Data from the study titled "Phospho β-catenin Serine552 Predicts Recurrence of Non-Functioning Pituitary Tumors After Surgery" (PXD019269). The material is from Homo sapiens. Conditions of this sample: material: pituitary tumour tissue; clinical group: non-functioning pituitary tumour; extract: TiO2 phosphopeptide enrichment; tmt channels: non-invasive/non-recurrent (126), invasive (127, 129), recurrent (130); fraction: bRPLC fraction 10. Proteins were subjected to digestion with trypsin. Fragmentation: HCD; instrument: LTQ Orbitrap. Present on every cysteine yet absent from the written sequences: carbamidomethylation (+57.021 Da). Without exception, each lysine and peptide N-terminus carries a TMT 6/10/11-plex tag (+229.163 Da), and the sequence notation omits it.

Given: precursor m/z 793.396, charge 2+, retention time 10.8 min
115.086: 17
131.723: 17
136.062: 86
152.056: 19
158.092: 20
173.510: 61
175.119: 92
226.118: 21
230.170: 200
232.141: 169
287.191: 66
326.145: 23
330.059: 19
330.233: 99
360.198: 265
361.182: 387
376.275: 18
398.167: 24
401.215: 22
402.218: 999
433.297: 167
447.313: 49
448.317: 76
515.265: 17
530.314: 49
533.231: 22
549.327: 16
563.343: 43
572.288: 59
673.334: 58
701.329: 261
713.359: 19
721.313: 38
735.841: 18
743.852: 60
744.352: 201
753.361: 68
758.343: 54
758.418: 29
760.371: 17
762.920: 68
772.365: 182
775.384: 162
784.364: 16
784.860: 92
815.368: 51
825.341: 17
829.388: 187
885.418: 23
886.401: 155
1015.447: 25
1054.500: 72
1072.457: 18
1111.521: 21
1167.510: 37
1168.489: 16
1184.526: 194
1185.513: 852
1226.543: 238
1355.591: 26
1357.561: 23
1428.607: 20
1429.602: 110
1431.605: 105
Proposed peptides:
1. DGPSAGQATGPGEGR (0.90)
Formula: C61[13C]4H105N20[15N]O25
Theoretical neutral mass: 1584.7695 Da
Explained intensity: 34%
Backbone bonds with an ion: 8 of 14
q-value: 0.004
Measured neutral mass: 1584.777 Da
Order taken from the database: D1-G2, P3-Q7, P11-G12
Fragment ions: y1 175.119, y2 232.141, y3 361.182, y5 515.265, y6 572.288, y7 673.334, y8 744.352, b2 402.218, y1-NH3 158.092, b10-NH3 1054.500, whole tag 230.170